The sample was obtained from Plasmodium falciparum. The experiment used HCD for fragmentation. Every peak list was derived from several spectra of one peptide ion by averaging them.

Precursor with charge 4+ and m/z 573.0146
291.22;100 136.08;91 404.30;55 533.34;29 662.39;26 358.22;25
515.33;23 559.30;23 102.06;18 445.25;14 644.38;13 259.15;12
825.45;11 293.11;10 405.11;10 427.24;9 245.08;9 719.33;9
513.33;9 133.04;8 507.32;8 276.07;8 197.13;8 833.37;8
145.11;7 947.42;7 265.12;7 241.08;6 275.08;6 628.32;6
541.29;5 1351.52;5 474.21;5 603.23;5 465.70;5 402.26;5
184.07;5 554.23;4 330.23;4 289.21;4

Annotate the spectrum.
291.22: y1, 404.30: y2, 533.34: y3, 662.39: y4, 825.45: y5, 259.15: b1, 358.22: b2, 445.25: b3, 559.30: b4, 719.33: b5, 833.37: b6, 947.42: b7, 1351.52: b10, 515.33: y3-18, 644.38: y4-18, 427.24: b3-18, 541.29: b4-18, 330.23: a2, 245.08: DE internal, 265.12: YE-28 internal, 275.08: NC(+57.02) internal, 276.07: C(+57.02)D internal, 293.11: YE internal, 405.11: C(+57.02)DE internal, 102.06: imm. E, 133.04: imm. C(cam), 136.08: imm. Y, 145.11: tag ion

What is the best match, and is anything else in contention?
1. (+144.10)-NVSNC(+57.02)NNC(+57.02)DELYEEIK(+144.10) | secure